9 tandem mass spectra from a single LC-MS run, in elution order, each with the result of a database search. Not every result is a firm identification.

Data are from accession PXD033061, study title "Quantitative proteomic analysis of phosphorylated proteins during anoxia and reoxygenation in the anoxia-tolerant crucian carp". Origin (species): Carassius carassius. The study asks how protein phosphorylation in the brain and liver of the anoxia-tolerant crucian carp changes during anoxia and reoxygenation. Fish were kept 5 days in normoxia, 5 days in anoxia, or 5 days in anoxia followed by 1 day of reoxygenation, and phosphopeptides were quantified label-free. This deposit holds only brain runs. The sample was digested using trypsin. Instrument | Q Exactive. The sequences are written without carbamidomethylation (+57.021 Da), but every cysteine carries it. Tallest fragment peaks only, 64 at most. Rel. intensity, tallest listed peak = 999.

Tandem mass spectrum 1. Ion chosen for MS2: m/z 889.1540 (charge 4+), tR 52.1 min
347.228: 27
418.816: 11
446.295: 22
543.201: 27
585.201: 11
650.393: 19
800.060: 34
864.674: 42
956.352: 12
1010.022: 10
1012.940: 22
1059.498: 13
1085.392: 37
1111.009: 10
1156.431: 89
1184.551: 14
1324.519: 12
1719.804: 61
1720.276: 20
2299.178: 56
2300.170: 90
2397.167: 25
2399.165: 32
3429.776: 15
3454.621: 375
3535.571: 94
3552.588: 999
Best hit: DACTHQNEEAPALSQKEDITEKSQS(ph)TEVSIK
How sure: 30%
Not ruled out: DACTHQNEEAPALSQKEDITEKS(ph)QSTEVSIK, probability 25%; DACTHQNEEAPALSQKEDITEKSQST(ph)EVSIK, probability 15%; DACTHQNEEAPALSQKEDIT(ph)EKSQSTEVSIK, probability 15%; another sequence or form, probability 15%
The fragments leave the site open.
Fragment assignments, taking the likeliest candidate: 347.228 [y3] | 446.295 [y4] | 543.201 [b9^2+] | 585.201 [b5] | 800.060 [y21^3+] | 956.352 [b8] | 1010.022 [y18-H3PO4^2+] | 1012.940 [b18^2+] | 1085.392 [b9] | 1156.431 [b10] | 1324.519 [b12] | 2300.170 [y21-H3PO4]

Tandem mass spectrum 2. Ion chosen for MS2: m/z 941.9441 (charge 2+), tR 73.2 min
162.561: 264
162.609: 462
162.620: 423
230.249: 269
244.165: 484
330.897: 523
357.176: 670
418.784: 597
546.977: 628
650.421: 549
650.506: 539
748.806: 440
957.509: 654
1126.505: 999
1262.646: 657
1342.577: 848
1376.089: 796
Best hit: VEQALSEAASSLQS(ph)SAPK
How sure: 40%
Not ruled out: VEQALSEAASSLQSS(ph)APK, probability 30%; VEQALSEAAS(ph)SLQSSAPK, probability 10%; VEQALSEAASS(ph)LQSSAPK, probability 10%
The fragments leave the site open.
Fragment assignments, taking the likeliest candidate: 244.165 [y2] | 357.176 [b3] | 957.509 [y10-H3PO4] | 1126.505 [y11] | 1342.577 [y13]

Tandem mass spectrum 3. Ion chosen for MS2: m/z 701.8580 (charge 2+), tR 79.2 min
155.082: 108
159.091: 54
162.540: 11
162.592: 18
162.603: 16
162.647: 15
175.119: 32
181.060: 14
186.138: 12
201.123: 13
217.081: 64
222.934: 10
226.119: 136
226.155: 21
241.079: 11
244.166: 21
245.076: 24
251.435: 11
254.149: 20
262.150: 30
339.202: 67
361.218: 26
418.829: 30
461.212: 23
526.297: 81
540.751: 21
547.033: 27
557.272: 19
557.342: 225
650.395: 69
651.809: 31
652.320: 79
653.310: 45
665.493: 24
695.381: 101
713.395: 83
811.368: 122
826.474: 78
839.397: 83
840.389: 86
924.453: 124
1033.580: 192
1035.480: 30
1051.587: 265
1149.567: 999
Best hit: GPVPQLSS(ph)PVVSR
How sure: 80%
Not ruled out: GPVPQLS(ph)SPVVSR, probability 20%
The fragments leave the site open.
Fragment assignments, taking the likeliest candidate: 155.082 [b2] | 175.119 [y1] | 201.123 [int. LS] | 226.119 [int. PQ] | 226.155 [a3] | 254.149 [b3] | 262.150 [y2] | 339.202 [int. PQL] | 361.218 [y3] | 526.297 [y10-H3PO4^2+] | 557.342 [y5] | 713.395 [y7-H3PO4] | 811.368 [y7] | 826.474 [y8-H3PO4] | 924.453 [y8] | 1035.480 [y9-NH3] | 1051.587 [y10-H3PO4] | 1149.567 [y10]

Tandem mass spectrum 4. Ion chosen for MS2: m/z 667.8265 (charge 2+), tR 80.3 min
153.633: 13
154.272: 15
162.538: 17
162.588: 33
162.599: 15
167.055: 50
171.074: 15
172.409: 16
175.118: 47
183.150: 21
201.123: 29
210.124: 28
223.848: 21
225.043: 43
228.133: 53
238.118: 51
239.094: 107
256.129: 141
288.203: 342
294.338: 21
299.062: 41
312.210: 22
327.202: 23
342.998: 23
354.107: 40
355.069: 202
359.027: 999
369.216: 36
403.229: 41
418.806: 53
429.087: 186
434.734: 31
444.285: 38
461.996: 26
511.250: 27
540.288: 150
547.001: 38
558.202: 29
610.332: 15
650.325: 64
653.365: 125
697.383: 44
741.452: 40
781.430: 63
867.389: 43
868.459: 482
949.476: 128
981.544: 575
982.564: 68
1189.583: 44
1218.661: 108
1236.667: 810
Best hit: S(ph)SVLSQLHDIR
How sure: 80%
Not ruled out: SS(ph)VLSQLHDIR, probability 20%
The fragments leave the site open.
Fragment assignments, taking the likeliest candidate: 175.118 [y1] | 256.129 [b3-H3PO4] | 288.203 [y2] | 354.107 [b3] | 369.216 [b4-H3PO4] | 403.229 [y3] | 434.734 [y7^2+] | 540.288 [y4] | 653.365 [y5] | 697.383 [b7-H3PO4] | 781.430 [y6] | 868.459 [y7] | 949.476 [b9-H3PO4] | 981.544 [y8]

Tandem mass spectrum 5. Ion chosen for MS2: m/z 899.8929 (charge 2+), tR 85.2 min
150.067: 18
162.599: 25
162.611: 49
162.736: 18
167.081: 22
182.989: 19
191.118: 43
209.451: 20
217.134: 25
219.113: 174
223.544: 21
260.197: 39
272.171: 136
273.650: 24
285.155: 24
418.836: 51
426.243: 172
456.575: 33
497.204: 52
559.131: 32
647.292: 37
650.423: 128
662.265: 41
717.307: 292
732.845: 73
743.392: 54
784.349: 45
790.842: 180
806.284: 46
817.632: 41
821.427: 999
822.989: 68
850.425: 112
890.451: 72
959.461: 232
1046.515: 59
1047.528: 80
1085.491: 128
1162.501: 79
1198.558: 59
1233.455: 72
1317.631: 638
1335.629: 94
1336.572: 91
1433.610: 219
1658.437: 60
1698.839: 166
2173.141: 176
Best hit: FAFPSSSSS(ph)PPNSPGPR
How sure: 95%
Precursor mass error: -0.6 ppm | Explained intensity: 48% | Bond coverage: 7 of 16
Fragment assignments: 191.118 [a2] | 219.113 [b2] | 272.171 [y2] | 426.243 [y4] | 717.307 [y14^2+] | 790.842 [y15^2+] | 821.427 [y8] | 890.451 [y9-H3PO4] | 1162.501 [y11] | 1335.629 [y14-H3PO4] | 1336.572 [y13] | 1433.610 [y14]

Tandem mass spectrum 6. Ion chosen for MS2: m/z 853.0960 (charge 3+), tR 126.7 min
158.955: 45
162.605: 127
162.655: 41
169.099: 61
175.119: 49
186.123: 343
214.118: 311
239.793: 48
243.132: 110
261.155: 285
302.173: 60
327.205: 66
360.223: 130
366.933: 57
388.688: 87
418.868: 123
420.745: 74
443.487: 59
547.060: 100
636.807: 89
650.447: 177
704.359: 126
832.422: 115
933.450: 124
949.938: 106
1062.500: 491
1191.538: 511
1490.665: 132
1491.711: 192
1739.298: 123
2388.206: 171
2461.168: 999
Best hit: NVINSLNAQLGELEETQNTEVNK
How sure: 90%
Precursor mass error: -0.2 ppm | Explained intensity: 47% | Bond coverage: 9 of 22 | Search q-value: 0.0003
Fragment assignments: 186.123 [a2] | 214.118 [b2] | 243.132 [int. EL] | 261.155 [y2] | 327.205 [b3] | 360.223 [y3] | 704.359 [y6] | 832.422 [y7] | 933.450 [y8] | 1062.500 [y9] | 1191.538 [y10]

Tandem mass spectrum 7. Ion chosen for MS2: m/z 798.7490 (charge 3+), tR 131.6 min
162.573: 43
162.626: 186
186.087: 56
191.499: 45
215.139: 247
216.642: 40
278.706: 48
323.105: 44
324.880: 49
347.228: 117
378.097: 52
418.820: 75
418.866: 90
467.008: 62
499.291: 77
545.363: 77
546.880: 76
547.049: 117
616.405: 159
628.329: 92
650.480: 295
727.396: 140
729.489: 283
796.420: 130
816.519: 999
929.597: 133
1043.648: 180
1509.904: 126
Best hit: AKEVAEVS(ph)PMSAANLSIAVVTVK
How sure: 85%
Not ruled out: AKEVAEVSPMS(ph)AANLSIAVVTVK, probability 15%
The fragments leave the site open.
Precursor mass error: -1.1 ppm | Explained intensity: 67% | Bond coverage: 10 of 22 | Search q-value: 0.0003
Fragment assignments, taking the likeliest candidate: 186.087 [int. AN] | 215.139 [y4-NH3^2+] | 347.228 [y3] | 499.291 [b5] | 545.363 [y5] | 616.405 [y6] | 628.329 [b6] | 727.396 [b7] | 729.489 [y7] | 796.420 [b8-H3PO4] | 816.519 [y8] | 929.597 [y9] | 1043.648 [y10]

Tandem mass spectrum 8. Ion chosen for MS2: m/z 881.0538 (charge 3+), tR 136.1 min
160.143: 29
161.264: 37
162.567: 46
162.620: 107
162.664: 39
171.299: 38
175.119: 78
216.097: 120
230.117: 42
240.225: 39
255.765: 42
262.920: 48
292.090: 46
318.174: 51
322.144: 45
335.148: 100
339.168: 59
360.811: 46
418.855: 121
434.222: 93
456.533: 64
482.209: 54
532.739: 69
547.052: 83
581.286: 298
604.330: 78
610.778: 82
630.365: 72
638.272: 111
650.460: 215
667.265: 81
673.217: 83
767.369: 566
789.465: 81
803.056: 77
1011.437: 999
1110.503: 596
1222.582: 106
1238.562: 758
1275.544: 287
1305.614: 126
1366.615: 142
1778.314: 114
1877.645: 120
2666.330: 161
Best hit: SQLEGHS(ph)TQNLQQVEDWFVCR
How sure: 60%
Not ruled out: SQLEGHST(ph)QNLQQVEDWFVCR, probability 35%
The fragments leave the site open.
Fragment assignments, taking the likeliest candidate: 175.119 [y1] | 216.097 [b2] | 335.148 [y2] | 434.222 [y3] | 532.739 [b10-H3PO4^2+] | 581.286 [y4] | 610.778 [y9-H2O^2+] | 638.272 [b11^2+] | 767.369 [y5] | 1011.437 [y7] | 1110.503 [y8] | 1238.562 [y9] | 1275.544 [b11] | 1305.614 [b12-H3PO4] | 1366.615 [y10]

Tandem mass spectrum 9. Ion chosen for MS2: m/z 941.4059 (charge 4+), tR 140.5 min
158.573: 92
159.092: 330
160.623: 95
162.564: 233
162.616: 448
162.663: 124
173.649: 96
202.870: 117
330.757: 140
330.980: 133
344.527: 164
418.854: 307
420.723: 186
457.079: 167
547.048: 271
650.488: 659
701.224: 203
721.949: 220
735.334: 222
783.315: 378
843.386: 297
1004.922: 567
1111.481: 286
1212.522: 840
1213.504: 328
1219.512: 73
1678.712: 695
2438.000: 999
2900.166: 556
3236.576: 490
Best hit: DRDHGGPEGM(ox)EPDGVIESNWNEITDNFDDMNLK
How sure: 60%
Not ruled out: another sequence or form, probability 40%
Fragment assignments: 159.092 [imm(W)] | 735.334 [y6] | 783.315 [b15^2+] | 1004.922 [b19^2+] | 1111.481 [y9] | 1212.522 [y10] | 1219.512 [b22^2+] | 1678.712 [b16] | 2438.000 [b22]